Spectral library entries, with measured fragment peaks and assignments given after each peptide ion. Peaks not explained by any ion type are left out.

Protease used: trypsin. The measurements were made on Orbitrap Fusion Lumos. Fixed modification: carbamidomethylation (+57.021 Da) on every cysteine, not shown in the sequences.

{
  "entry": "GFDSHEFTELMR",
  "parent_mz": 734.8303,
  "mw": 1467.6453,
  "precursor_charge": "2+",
  "moz": [158.0925,175.1192,177.1025,205.0974,225.0987,267.1093,289.1336,306.1609,320.1255,354.1419,419.2440,516.2213,544.2152,548.2882,645.2648,649.3367,673.2609,796.4002,907.4350,925.4465,1062.5054,1149.5391,1264.5637],
  "rel_int": [51,273,208,107,92,54,58,47,76,55,118,143,84,80,60,195,90,684,133,999,559,302,230],
  "ion": ["y1-NH3","y1","a2","b2","SH internal","HE internal","y2-NH3","y2","b3","SHE internal","y3","a5","b5","y4","a6","y5","b6","y6","y7-H2O","y7","y8","y9","y10"]
}
Posterior probability: 99%